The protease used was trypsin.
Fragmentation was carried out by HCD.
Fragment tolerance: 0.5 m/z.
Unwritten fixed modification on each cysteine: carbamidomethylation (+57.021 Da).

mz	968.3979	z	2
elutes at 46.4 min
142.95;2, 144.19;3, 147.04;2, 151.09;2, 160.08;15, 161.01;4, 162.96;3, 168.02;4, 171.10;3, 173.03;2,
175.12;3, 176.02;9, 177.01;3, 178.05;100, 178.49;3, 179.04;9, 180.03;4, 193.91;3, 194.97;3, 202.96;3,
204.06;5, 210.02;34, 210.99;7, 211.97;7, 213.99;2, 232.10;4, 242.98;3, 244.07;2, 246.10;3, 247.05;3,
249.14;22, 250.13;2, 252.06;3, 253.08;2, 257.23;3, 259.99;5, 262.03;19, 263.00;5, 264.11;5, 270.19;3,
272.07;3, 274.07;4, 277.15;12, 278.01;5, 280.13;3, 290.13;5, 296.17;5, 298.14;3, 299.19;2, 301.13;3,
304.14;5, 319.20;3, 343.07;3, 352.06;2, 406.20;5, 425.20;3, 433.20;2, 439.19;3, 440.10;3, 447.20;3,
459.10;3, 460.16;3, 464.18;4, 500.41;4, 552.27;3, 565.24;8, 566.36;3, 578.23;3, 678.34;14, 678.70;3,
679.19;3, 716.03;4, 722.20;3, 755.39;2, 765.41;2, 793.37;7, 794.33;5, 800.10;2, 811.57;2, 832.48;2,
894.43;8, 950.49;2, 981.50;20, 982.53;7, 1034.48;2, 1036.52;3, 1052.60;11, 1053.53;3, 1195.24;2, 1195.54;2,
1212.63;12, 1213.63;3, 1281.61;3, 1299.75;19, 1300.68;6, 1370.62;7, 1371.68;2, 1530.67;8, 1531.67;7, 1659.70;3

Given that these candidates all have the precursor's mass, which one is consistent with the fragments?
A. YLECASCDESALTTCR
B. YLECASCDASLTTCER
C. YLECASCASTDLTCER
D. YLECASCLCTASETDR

C
The b and y ion matches total 11 for A, 15 for B, 17 for C and 13 for D.

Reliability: near certain
Marked peaks: 249.14 a2 | 981.50 y8 | 1299.75 y11 | 678.34 y5 | 1212.63 y10 | 277.15 b2 | 1052.60 y9 | 1530.67 y13 | 565.24 y4 | 894.43 y7 | 1370.62 y12 | 1531.67 y13 iso1 | 793.37 y6 | 982.53 y8 iso1 | 1300.68 y11 iso1 | 304.14 y2 | 406.20 b3 | 464.18 y3 | 1659.70 y14 | 175.12 y1 | 1053.53 y9 iso1 | 1281.61 y11-H2O | 447.20 y3-NH3 | 1213.63 y10 iso1 | 1034.48 y9-H2O | 1195.54 y10-NH3